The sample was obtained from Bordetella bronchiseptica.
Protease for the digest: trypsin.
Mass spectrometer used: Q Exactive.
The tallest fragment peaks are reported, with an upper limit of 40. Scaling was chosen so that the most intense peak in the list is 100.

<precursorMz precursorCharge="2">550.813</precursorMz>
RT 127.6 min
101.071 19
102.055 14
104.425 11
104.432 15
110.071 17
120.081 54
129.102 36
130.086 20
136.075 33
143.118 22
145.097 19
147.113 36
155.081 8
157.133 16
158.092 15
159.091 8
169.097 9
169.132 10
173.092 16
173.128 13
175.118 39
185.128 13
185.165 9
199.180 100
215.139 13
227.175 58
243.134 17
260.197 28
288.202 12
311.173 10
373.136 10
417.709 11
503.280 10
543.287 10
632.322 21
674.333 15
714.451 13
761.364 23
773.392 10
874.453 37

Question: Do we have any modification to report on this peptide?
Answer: None to report.

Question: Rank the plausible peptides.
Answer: LLIEEGADIK (0.99)

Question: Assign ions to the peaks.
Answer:
a2 199.180
b2 227.175
y8 874.453
y1 147.113
y1-H2O 129.102
y2 260.197
y7 761.364
y6 632.322
y1-NH3 130.086
immonium E 102.055
y5 503.280
internal-EGAD 373.136

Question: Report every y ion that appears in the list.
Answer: y1, y2, y5, y6, y7 and y8.

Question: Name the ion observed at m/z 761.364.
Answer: m/z 761.364 represents y7, namely the last 7 residues (EEGADIK), charge 1+.

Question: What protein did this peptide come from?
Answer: Succinate--CoA ligase [ADP-forming] subunit beta (sucC, Q7WKM5), residues 96 to 105.